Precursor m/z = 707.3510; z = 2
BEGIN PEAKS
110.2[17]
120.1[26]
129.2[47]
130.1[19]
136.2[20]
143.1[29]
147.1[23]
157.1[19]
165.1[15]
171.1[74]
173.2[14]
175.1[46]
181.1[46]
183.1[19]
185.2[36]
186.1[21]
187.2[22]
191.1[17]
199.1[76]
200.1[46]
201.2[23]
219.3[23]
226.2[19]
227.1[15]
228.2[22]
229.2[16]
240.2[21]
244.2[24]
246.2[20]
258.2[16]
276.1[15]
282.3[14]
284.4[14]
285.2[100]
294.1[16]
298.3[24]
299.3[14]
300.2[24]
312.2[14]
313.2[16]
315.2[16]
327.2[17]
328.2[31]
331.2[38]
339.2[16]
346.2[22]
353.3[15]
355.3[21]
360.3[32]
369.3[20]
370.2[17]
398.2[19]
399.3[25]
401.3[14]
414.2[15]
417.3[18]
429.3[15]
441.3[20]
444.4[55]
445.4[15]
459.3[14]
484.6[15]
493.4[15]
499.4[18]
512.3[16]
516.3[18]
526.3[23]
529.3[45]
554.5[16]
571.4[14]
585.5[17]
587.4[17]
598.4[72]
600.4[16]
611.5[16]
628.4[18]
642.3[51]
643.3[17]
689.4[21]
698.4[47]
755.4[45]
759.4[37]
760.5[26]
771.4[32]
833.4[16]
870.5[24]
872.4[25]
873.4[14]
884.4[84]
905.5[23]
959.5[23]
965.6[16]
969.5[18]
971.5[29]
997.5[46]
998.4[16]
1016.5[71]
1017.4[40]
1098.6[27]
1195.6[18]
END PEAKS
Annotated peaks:
175.1,y1 +R
312.2,y2 +H
369.3,y3 +G
529.3,y4 +C[+57.0215]
642.3,y5 +L
755.4,y6 +L
884.4,y7 +E
997.5,y8 +I
499.4,y8²⁺
1098.6,y9 +T
1195.6,y10 +P
598.4,y10²⁺
417.3,b4
157.1,y1-H2O
294.1,y2-H2O
512.3,b5-H2O
191.1,a2
698.4,prec-H2O²⁺
110.2,H immonium
643.3,y5 isotope
998.4,y8 isotope
First choice: MSPTIELLC[+57.0215]GHR - 99%
Molecular formula: C59H100N18O18S2 | Monoisotopic mass: 1412.6904 Da | Share of listed intensity explained: 25% | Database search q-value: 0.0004

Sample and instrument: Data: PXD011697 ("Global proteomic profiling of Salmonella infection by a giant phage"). Organism(s): Salmonella phage SPN3US. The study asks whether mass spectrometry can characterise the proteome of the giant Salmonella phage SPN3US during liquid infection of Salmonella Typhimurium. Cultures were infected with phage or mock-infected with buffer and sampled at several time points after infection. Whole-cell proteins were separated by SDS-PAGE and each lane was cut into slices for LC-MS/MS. Sample details: material: cells; medium: M9CA medium with glucose. Peptides were produced with trypsin as the protease. The measurements were made on Orbitrap Fusion Lumos. Fragment m/z values are accurate only to about 0.5.